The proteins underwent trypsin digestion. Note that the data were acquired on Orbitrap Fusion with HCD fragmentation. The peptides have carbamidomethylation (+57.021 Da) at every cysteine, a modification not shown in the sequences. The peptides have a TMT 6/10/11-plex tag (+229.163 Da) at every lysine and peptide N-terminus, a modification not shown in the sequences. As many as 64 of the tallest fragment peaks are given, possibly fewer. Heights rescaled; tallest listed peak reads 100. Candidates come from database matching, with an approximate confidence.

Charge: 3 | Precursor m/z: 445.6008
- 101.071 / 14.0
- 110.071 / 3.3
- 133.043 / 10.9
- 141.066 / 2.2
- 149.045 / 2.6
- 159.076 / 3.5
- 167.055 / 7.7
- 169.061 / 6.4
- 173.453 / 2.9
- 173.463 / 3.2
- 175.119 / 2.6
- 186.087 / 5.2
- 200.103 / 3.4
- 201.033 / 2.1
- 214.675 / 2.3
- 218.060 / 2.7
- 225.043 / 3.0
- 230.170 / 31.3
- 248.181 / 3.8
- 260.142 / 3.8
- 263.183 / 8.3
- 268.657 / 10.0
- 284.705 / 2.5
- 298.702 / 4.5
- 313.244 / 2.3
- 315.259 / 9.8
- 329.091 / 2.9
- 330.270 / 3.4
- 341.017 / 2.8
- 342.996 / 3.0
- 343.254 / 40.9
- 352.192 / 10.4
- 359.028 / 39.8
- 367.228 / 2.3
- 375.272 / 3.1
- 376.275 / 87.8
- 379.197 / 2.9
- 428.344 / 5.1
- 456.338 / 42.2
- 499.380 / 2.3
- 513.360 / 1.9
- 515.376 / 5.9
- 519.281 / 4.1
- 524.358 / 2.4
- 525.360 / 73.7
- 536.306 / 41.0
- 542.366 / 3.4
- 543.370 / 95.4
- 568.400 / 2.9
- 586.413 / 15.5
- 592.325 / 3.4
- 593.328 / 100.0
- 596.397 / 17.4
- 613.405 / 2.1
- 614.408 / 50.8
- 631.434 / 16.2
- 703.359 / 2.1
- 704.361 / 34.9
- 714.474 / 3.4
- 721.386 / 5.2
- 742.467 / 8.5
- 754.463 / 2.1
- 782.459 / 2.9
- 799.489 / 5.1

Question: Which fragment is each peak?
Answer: y1 +K at 376.28, y2 +C at 536.31, y2++ at 268.66, y3 +G at 593.33, y4 +Q at 721.39, b1 +L at 343.25, b2 +I at 456.34, b3 +S at 543.37, b4 +A at 614.41, b5 +Q at 742.47, b6 +G at 799.49, y2-NH3 at 519.28, y2-NH3++ at 260.14, y4-NH3 at 704.36, b3-H2O at 525.36, b4-H2O at 596.40, b6-NH3 at 782.46, a1 at 315.26, a2 at 428.34, a3 at 515.38, a4 at 586.41, a5 at 714.47, internal SA-H2O at 141.07, internal SA at 159.08, internal QG at 186.09, internal AQ at 200.10, internal GC at 218.06, imm(Q) at 101.07, imm(C(cam)) at 133.04, intact tag at 230.17

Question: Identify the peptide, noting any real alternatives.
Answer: LISAQGCK [99%]